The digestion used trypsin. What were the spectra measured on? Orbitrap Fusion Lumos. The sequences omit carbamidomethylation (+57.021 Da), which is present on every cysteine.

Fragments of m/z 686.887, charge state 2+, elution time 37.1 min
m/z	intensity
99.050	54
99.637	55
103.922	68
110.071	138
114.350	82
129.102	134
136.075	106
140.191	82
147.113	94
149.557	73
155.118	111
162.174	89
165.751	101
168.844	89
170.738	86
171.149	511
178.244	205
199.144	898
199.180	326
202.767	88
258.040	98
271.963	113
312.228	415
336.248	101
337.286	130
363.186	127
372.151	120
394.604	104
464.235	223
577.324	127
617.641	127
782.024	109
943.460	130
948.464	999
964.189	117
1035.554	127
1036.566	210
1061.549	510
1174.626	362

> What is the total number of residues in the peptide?
It has 13 residues.

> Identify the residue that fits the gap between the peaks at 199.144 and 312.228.
They sit 113.084 apart, and that matches leucine or isoleucine (L/I) (residue mass 113.084).

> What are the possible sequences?
- VVLIGENAITSEK (prob. 99%)

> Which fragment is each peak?
129.102 = y1-H2O; 147.113 = y1; 171.149 = a2; 199.144 = b2; 312.228 = b3; 363.186 = y3; 372.151 = internal-GENA; 464.235 = y4; 577.324 = y5; 948.464 = y9; 1061.549 = y10; 1174.626 = y11

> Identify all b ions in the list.
b2 and b3.

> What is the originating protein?
Large ribosomal subunit protein bL12 C-terminal domain-containing protein (PIOMA14_I_0803, A0A0S3UIJ0), residues 88 to 100; it is shared, with other genes numbering 1.

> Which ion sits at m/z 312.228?
m/z 312.228 = b3; the first 3 residues (VVL), charge 1+.